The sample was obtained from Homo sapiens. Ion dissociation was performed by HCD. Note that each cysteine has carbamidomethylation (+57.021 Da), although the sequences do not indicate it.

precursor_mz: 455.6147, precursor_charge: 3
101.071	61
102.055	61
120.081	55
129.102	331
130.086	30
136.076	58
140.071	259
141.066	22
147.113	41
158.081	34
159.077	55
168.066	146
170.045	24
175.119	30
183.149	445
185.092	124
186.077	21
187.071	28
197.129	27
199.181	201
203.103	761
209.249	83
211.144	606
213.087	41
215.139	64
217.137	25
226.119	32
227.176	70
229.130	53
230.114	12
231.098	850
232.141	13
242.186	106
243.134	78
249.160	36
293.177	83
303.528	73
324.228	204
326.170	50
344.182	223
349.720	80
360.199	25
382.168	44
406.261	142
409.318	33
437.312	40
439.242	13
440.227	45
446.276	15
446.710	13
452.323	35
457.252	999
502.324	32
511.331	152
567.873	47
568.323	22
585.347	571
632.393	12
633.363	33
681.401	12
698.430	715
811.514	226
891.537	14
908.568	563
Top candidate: TELLPLIKPQGR (confidence 99%)
PTMs: none
Elemental formula: C62H109N17O17
Error: +2.6 ppm
Protein: Carbonyl reductase [NADPH] 1 (CBR1, P16152)
Protein positions: 123-134
Order not fixed by the main ion series: L4-P5
Assignments:
- 175.119: y1 +R
- 232.141: y2 +G
- 360.199: y3 +Q
- 457.252: y4 +P
- 229.130: y4^2
- 585.347: y5 +K
- 293.177: y5^2
- 698.430: y6 +I
- 349.720: y6^2
- 811.514: y7 +L
- 406.261: y7^2
- 511.331: y9^2 +LP
- 567.873: y10^2 +L
- 632.393: y11^2 +E
- 231.098: b2 +TE
- 344.182: b3 +L
- 439.242: y4-H2O
- 440.227: y4-NH3
- 568.323: y5-NH3
- 681.401: y6-NH3
- 891.537: y8-NH3
- 213.087: b2-H2O
- 326.170: b3-H2O
- 203.103: a2
- 183.149: internal LP-CO
- 199.181: internal LL-CO
- 211.144: internal LP
- 215.139: internal EL-CO
- 226.119: internal PQ
- 227.176: internal LL
- 242.186: internal IK
- 243.134: internal EL
- 324.228: internal LLP
- 437.312: internal LLPL
- 452.323: internal PLIK
- 101.071: imm Q
- 102.055: imm E